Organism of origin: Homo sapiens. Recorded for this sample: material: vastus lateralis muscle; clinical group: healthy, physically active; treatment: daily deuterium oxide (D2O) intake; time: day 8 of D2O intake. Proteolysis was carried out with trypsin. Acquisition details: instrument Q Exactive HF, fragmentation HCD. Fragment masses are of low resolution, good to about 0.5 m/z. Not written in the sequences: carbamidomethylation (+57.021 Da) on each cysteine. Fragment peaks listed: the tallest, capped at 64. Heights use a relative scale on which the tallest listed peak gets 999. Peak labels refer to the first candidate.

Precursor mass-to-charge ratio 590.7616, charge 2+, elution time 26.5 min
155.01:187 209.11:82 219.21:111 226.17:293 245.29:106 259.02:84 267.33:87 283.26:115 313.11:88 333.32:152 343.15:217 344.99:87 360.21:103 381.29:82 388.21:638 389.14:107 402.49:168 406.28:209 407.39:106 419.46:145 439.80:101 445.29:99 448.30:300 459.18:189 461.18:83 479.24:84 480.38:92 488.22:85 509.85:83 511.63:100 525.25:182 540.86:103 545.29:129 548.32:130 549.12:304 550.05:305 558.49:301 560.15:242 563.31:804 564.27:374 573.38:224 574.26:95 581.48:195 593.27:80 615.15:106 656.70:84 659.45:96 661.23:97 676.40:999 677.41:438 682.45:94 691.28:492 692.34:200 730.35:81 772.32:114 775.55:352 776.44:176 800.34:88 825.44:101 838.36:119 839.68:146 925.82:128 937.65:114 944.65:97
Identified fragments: 333.32 = y3, 388.21 = b3-H2O or y7^2, 406.28 = b3, 448.30 = y4, 545.29 = y5-H2O, 563.31 = y5, 564.27 = y5 iso1, 676.40 = y6, 677.41 = y6 iso1, 775.55 = y7, 776.44 = y7 iso1
Peptide: EEM(ox)VLDDSAR
Probability correct: 99%
Precursor error: +0.7 ppm
Cleavages seen: 5 of 9
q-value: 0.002